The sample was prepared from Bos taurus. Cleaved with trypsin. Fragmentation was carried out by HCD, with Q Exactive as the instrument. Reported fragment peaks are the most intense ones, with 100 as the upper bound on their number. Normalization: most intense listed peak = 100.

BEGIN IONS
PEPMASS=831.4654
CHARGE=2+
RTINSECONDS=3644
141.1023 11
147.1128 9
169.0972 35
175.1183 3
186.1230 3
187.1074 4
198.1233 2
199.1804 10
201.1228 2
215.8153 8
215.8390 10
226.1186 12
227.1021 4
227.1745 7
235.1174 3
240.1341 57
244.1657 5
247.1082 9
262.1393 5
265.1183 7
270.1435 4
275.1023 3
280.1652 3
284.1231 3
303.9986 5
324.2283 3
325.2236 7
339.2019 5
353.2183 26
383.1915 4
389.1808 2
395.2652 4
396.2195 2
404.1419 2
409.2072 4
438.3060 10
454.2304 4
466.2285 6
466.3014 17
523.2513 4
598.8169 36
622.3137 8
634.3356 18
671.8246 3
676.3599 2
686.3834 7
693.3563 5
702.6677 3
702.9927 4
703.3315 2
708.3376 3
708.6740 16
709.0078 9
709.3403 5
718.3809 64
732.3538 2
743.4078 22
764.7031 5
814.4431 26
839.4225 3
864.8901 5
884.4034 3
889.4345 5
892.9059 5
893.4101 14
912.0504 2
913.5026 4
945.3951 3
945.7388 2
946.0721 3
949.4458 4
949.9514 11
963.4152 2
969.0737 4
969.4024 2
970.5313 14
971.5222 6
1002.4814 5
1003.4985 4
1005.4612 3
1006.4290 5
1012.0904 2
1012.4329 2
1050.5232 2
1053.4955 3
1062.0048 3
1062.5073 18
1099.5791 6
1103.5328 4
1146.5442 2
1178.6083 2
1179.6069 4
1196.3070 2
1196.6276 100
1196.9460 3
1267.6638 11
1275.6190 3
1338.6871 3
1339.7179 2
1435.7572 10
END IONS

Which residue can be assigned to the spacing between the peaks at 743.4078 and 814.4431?
The match is alanine (A): gap 71.0353, residue mass 71.0371.

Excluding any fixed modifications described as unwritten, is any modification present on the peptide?
No, none to report.

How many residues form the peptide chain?
Number of residues: 17.

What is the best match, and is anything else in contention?
LLPAAPEGVAGPQSNLK (99%)

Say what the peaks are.
141.1023 is int(PA-CO), 147.1128 is y1, 169.0972 is int(PA), 198.1233 is int(PQ-CO), 199.1804 is a2, 226.1186 is int(PQ), 227.1021 is int(PE), 227.1745 is b2, 240.1341 is int(PAA), 284.1231 is int(PEG), 324.2283 is b3, 353.2183 is int(LPAA), 383.1915 is int(PEGV), 395.2652 is b4, 438.3060 is a5, 454.2304 is int(PEGVA), 466.2285 is int(PAAPE), 466.3014 is b5, 523.2513 is int(PAAPEG), 598.8169 is y12++, 634.3356 is y13++, 686.3834 is y6, 718.3809 is y15++, 743.4078 is y7, 814.4431 is y8, 913.5026 is y9, 970.5313 is y10, 1099.5791 is y11, 1178.6083 is y12-H2O, 1179.6069 is y12-NH3, 1196.6276 is y12, 1267.6638 is y13, 1435.7572 is y15

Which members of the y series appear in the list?
y1, y6, y7, y8, y9, y10, y11, y12, y13 and y15.

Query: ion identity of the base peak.
The peak at m/z 1196.6276 is the ion y12, which here means the last 12 residues (PEGVAGPQSNLK), charge 1+.

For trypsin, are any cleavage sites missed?
Zero.

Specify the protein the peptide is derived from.
E3 ubiquitin-protein ligase RNF213 (LOC509283, A0A3Q1LV49), residues 36 to 52.